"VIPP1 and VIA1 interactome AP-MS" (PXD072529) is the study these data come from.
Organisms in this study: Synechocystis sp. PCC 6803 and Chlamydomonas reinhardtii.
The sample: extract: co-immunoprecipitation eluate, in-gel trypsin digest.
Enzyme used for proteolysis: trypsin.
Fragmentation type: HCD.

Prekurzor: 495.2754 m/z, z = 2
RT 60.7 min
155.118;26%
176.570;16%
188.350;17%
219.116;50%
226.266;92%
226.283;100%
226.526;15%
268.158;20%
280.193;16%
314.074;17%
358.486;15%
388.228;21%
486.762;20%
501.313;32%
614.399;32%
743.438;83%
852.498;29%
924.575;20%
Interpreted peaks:
- y4, 388.228
- y5, 501.313
- y6, 614.399
- y7, 743.438
- a2, 219.116
- precursor-17^2, 486.762
Call: M[Oxidation]VELLGGVR (prob. 0.99)
Calculated monoisotopic mass: 988.5376 Da; Matched intensity: 38%; Backbone bonds with an ion: 4 of 8; From protein: GCF C-terminal domain-containing protein (CHLRE_06g269350v5, A0A2K3DN72); Species: Chlamydomonas reinhardtii; Observed mass: 988.536 Da